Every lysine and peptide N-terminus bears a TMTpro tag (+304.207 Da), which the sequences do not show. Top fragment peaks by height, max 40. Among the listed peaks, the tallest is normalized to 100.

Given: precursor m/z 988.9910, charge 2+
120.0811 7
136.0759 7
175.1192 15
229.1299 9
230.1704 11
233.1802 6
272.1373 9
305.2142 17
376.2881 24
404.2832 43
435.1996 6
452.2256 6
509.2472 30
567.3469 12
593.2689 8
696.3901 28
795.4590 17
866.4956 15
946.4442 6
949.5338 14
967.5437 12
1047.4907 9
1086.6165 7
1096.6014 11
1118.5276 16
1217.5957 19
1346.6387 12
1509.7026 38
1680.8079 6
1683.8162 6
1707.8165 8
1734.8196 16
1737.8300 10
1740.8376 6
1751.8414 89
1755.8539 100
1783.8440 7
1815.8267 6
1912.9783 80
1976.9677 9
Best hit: VYEVATFYTM[Oxidation]YNR (prob. 0.99)
Calculated monoisotopic mass: 1975.9674 Da
Error: +0.0 ppm
Share of listed intensity explained: 47%
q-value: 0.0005
Protein match: NADH dehydrogenase [ubiquinone] flavoprotein 2, mitochondrial (NDUFV2, P19404)
Observed mass: 1975.967 Da
Order not fixed by the main ion series: F7-M10, Y11-N12
Explained peaks:
120.0811 7 immonium F
136.0759 7 immonium Y
175.1192 15 y1
229.1299 9 unknown
230.1704 11 unknown
233.1802 6 unknown
272.1373 9 y2-NH3
305.2142 17 cleaved tag
376.2881 24 a1
404.2832 43 b1
435.1996 6 y3-NH3
452.2256 6 y3
509.2472 30 unknown
567.3469 12 b2
593.2689 8 unknown
696.3901 28 b3
795.4590 17 b4
866.4956 15 b5
946.4442 6 y7-CH4SO
949.5338 14 b6-H2O
967.5437 12 b6
1047.4907 9 y8-CH4SO
1086.6165 7 unknown
1096.6014 11 b7-H2O
1118.5276 16 y9-CH4SO
1217.5957 19 y10-CH4SO
1346.6387 12 y11-CH4SO
1509.7026 38 y12-CH4SO
1680.8079 6 unknown
1683.8162 6 unknown
1707.8165 8 unknown
1734.8196 16 unknown
1737.8300 10 unknown
1740.8376 6 unknown
1751.8414 89 unknown
1755.8539 100 unknown
1783.8440 7 unknown
1815.8267 6 unknown
1912.9783 80 unknown
1976.9677 9 parent

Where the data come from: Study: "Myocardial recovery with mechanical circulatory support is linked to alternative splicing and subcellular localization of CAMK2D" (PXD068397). In terms of species, the sample is from Homo sapiens. Proteins were proteolysed with trypsin. Recorded on Q Exactive HF-X. Fragment peaks have been charge-reduced to 1+ wherever their charge could be determined.